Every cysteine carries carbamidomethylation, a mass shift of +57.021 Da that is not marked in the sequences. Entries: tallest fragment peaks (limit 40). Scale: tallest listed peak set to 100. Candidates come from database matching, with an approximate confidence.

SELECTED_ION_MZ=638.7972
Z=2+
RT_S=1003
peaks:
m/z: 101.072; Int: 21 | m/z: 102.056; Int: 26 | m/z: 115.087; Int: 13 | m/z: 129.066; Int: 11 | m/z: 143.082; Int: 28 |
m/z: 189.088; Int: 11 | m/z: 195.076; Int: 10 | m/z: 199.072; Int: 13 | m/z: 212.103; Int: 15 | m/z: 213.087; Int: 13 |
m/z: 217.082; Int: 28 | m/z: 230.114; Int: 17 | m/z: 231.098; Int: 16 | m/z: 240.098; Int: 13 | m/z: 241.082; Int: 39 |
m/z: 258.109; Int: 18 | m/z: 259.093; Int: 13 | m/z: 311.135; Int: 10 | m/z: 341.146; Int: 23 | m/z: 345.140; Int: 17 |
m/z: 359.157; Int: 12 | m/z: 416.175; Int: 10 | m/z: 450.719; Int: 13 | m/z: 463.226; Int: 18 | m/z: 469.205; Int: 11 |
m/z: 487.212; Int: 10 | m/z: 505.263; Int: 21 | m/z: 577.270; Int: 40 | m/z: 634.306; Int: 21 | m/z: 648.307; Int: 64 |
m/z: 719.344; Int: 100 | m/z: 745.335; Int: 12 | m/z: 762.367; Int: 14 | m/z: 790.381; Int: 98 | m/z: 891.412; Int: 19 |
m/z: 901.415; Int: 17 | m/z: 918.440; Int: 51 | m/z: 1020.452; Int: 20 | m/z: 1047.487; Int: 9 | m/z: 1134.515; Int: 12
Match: AASEQAAANSNSR
Conf.: near certain
Elemental formula: C48H81N19O22
Mass error: -0.4 ppm
Matched intensity: 75%
From protein: Lipase maturation factor 2 (Lmf2, Q8C3X8)
Protein's organism: Mus musculus
Ion assignments: 463.226 = y4, 577.270 = y5 +N, 648.307 = y6 +A, 719.344 = y7 +A, 790.381 = y8 +A, 918.440 = y9 +Q, 1047.487 = y10 +E, 1134.515 = y11 +S, 143.082 = b2 +AA, 230.114 = b3 +S, 359.157 = b4 +E, 487.212 = b5 +Q, 450.719 = y9-H2O 2+, 212.103 = b3-H2O, 341.146 = b4-H2O, 469.205 = b5-H2O, 115.087 = a2, 189.088 = SE-CO internal, 199.072 = SE-H2O internal, 217.082 = SE internal, 240.098 = EQ-H2O internal, 258.109 = EQ internal, 345.140 = SEQ internal, 416.175 = ASEQ internal, 101.072 = immonium Q, 102.056 = immonium E
Probable second peptide in the scan: EEEEQETQEK (2+), giving 259.093 = b2, 505.263 = y4, 634.306 = y5, 762.367 = y6, 891.412 = y7, 1020.452 = y8

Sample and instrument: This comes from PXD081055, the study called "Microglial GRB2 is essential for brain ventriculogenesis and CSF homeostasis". The material is from Mus musculus. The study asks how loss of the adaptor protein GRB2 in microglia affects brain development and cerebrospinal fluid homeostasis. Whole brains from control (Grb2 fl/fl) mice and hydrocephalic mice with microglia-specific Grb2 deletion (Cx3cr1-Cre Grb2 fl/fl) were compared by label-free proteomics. The proteins were cleaved with trypsin. Instrument: Q Exactive Plus, HCD.